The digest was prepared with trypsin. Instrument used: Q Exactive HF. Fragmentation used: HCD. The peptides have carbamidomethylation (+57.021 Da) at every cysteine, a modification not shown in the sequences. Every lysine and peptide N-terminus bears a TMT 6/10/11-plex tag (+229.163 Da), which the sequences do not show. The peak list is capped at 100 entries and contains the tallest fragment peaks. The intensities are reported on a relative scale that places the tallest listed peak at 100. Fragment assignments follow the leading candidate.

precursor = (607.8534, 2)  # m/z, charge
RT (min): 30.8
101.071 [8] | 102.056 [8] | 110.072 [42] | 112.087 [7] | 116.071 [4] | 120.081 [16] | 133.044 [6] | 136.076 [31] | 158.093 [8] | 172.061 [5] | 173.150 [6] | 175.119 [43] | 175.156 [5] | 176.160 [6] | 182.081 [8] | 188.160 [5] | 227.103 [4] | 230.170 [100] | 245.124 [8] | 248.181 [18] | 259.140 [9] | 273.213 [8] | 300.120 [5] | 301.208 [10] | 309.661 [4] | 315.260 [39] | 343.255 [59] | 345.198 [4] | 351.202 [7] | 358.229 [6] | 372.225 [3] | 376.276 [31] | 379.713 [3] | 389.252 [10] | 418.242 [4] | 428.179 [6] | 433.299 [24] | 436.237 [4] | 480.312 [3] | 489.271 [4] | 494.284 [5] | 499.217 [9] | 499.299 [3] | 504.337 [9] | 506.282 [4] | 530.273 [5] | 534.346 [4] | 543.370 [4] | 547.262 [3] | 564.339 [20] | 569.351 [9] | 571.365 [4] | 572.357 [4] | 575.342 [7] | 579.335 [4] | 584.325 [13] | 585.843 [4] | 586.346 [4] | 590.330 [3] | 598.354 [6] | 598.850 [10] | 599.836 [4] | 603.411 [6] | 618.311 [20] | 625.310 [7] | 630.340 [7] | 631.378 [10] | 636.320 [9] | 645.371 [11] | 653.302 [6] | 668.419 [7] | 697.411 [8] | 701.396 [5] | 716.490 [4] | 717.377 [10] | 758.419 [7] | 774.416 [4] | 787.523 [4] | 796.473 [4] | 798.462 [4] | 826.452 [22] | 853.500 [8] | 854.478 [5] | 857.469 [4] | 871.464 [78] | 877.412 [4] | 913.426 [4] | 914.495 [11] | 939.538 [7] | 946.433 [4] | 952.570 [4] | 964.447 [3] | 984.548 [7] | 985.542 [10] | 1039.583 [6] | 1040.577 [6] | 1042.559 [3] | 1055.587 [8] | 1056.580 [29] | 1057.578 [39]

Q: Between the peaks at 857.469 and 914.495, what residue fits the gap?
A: The residue matching the gap of 57.026 is glycine (G), residue mass 57.021.

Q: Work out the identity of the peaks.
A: 175.119 y1 +R, 389.252 y3 +LT, 631.378 y5 +LE, 857.469 y7 +PE, 914.495 y8 +G, 301.208 b1 +A, 358.229 b2 +G, 584.325 b4 +PE, 697.411 b5 +L, 826.452 b6 +E, 939.538 b7 +L, 1040.577 b8 +T, 158.093 y1-NH3, 259.140 y2-NH3, 372.225 y3-NH3, 273.213 a1, 798.462 a6, 598.850 prec-H2O++, 102.056 immonium E, 112.087 immonium R-NH3, 230.170 intact tag

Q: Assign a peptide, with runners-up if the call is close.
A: AGPELELTR, almost certain

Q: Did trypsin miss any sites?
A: The peptide contains none.

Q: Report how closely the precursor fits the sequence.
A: Calculated m/z 607.8507 implies an error of +4.4 ppm.

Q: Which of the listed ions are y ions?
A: y1, y3, y5, y7 and y8.

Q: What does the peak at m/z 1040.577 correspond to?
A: mz=1040.577; ion=b8; description=the first 8 residues (AGPELELT), charge 1+